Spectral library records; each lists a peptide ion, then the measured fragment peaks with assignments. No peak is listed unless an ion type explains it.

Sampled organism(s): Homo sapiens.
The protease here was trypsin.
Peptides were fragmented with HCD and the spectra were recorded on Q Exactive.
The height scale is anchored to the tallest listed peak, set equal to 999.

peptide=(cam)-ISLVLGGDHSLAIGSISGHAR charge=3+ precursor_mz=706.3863
110.071	63	H immonium
143.118	999	a1
173.128	35	internal-SL-28
175.119	49	y1
185.128	44	internal-LA
201.124	45	internal-SL
228.134	41	internal-LGG
230.150	122	a2
240.134	301	b2-18
258.144	213	b2
353.218	271	b3-18
371.228	85	b3
440.237	35	y4
470.297	97	b4
527.268	99	y5
640.350	35	y6
653.354	33	y13^2
727.383	46	y7
767.889	80	y16^2
784.405	259	y8
824.430	121	y17^2
873.963	81	y18^2
897.487	104	y9
930.507	86	y19^2
968.526	127	y10
974.023	97	y20^2
1081.609	49	y11
1168.639	64	y12
1220.658	39	b12
Match confidence: 0.85

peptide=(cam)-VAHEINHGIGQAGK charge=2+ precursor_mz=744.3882
110.071	672	H immonium
129.102	999	a1
130.086	63	y1-17
147.113	134	y1
186.123	76	y2-18
200.139	612	a2
204.134	200	y2
209.103	118	internal-AH
228.134	200	b2
239.113	66	internal-HE-28
267.109	189	internal-HE
275.171	371	y3
338.145	80	internal-AHE
365.192	283	b3
460.250	311	y5
494.235	315	b4
607.314	185	b5
622.312	63	y12-17^2
630.354	263	y7
630.825	286	y12^2
666.343	109	y13^2
721.359	89	b6
735.879	83	p-17^2
767.417	118	y8
858.417	39	b7
881.452	151	y9
915.435	70	b8
994.542	236	y10
1028.519	82	b9
1106.555	35	y11-17
1123.579	210	y11
1213.591	31	b11
1260.638	223	y12
1331.656	65	y13
Match confidence: 0.90

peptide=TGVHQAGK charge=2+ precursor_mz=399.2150
110.071	999	H immonium
129.102	959	y1-18
130.086	339	y1-17
131.081	202	a2
147.112	288	y1
159.076	500	b2
186.123	143	y2-18
204.134	282	y2
270.647	297	y5^2
275.170	193	y3
320.180	138	y6^2
348.691	165	y7^2
367.210	115	a4
386.202	201	y4-17
390.210	111	p-18^2
395.204	116	b4
403.228	234	y4
540.288	615	y5
696.375	142	y7
Match confidence: 0.99

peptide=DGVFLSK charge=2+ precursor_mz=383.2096
120.081	79	F immonium
129.102	999	y1-18
130.086	53	y1-17
147.112	89	y1
216.134	71	y2-18
234.144	290	y2
244.129	32	a3
272.124	82	b3
347.228	80	y3
348.189	11	internal-FLS
419.193	21	b4
494.296	129	y4
Match confidence: 0.95